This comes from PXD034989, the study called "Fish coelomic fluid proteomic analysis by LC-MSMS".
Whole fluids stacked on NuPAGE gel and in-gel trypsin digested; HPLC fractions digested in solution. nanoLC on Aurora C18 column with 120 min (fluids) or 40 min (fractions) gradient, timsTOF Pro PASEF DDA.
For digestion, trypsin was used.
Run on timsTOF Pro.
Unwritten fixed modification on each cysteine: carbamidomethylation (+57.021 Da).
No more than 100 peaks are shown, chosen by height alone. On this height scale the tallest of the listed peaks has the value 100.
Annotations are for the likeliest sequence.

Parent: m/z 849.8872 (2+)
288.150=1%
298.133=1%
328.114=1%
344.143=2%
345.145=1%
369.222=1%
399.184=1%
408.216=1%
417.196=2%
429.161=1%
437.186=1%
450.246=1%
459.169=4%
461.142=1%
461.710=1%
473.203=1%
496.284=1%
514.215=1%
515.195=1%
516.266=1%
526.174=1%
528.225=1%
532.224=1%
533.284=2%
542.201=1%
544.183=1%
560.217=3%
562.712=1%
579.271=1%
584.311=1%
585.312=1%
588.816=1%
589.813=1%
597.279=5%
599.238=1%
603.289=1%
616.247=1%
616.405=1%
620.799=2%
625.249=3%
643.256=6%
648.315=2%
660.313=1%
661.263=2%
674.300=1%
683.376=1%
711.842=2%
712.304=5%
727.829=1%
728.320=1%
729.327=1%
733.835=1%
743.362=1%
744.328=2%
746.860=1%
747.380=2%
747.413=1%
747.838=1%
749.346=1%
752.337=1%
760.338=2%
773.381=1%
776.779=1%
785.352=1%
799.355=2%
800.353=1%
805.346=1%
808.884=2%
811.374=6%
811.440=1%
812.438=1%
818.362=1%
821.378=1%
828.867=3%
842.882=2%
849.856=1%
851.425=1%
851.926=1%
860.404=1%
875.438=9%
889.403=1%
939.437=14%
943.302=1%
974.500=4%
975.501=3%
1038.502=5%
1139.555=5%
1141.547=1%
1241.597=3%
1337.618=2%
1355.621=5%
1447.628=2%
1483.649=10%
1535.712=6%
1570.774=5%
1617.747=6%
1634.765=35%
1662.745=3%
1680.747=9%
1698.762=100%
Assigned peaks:
450.246 y3
597.279 y4
712.304 y5
811.374 y6
939.437 y7
1038.502 y8
1139.555 y9
620.799 y10^2
1355.621 y11
344.143 b3
459.169 b4
560.217 b5
661.263 b6
760.338 b7
533.284 y4-CH4SO
579.271 y4-H2O
747.380 y6-CH4SO
875.438 y7-CH4SO
461.710 y7-NH3^2
974.500 y8-CH4SO
1337.618 y11-H2O
733.835 y12-H2O^2
542.201 b5-H2O
643.256 b6-H2O
532.224 a5
1698.762 parent
417.196 int. DTTV
975.501 y8-CH4SO iso1
Putative peptide: VDEDTTVQVDM(+15.99)M(+15.99)KR
Estimated confidence: near certain, 99%
PTMs: oxidation on M11 and oxidation on M12
Elemental formula: C67H115N19O28S2
Mass error: -0.1 ppm
Intensity explained: 58%
Bonds covered: 9 of 13
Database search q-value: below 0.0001
Neutral mass: 1697.760 Da
Stretches of unproven order: V1-E3, M12-R14